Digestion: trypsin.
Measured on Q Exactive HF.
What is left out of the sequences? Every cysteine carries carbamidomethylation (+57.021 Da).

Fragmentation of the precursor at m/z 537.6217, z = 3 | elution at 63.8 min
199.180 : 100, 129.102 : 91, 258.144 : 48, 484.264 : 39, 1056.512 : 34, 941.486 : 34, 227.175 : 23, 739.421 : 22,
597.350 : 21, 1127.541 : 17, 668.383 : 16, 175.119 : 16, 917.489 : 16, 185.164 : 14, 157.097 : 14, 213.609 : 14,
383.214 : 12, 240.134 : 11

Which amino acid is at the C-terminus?
Arginine, symbol R.

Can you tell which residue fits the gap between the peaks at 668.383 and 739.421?
The gap equals 71.038 and corresponds to alanine (A), which has a residue mass of 71.037.

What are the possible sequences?
LLSGLADSDAALTHAR (99%)

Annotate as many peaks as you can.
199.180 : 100 [a2], 129.102 : 91 [?], 258.144 : 48 [internal LSG], 484.264 : 39 [y4], 1056.512 : 34 [y10], 941.486 : 34 [y9], 227.175 : 23 [b2], 739.421 : 22 [y7],
597.350 : 21 [y5], 1127.541 : 17 [y11], 668.383 : 16 [y6], 175.119 : 16 [y1], 917.489 : 16 [?], 185.164 : 14 [?], 157.097 : 14 [?], 213.609 : 14 [?],
383.214 : 12 [y3], 240.134 : 11 [internal LSG-H2O]